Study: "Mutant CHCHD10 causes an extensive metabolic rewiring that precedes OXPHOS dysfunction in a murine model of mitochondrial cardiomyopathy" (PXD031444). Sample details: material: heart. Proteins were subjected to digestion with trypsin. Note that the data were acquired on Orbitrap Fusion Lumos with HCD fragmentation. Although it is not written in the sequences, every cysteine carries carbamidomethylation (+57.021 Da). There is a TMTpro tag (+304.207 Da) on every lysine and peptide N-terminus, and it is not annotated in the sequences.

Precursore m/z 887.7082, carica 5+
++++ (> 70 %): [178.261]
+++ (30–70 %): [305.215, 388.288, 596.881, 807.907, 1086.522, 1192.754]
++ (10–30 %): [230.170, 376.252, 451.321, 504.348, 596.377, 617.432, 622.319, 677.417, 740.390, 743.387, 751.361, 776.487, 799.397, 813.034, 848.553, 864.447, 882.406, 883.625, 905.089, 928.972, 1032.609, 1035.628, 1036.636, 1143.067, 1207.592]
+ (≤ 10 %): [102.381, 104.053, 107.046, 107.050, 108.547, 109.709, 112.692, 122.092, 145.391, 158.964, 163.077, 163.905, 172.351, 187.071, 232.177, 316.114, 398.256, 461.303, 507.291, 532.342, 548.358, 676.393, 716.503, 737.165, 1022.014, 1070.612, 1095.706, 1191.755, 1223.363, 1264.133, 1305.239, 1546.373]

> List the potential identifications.
AMDEMNGKEIEGEEIEIVLAKPPDKK
Reliability: 0.99

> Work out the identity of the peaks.
104.053	imm. M
187.071	internal EG
305.215	cleaved tag
316.114	internal EGE
376.252	b1+
398.256	y5+++
451.321	y1+
504.348	internal AK
507.291	b2+
548.358	y4++
596.881	y5++
617.432	internal LAK
622.319	b3+
716.503	internal VLAK
743.387	b8++
751.361	b4+
799.397	b9-NH3++
807.907	b9++
813.034	y6++
848.553	y7++
864.447	b10++
882.406	b5+
883.625	y2+
905.089	y8++
928.972	b11++
1022.014	b13++
1086.522	b14++
1095.706	y4+
1143.067	b15++
1192.754	y5+
1207.592	b16++
1264.133	b17++

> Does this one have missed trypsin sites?
After K8 and K25; 2 in total.

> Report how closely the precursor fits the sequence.
The expected m/z is 887.7046, making the error +4.0 ppm.

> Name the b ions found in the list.
b1, b2, b3, b4, b5, b8, b9, b10, b11, b13, b14, b15, b16 and b17.

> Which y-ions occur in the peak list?
y1, y2, y4, y5, y6, y7 and y8.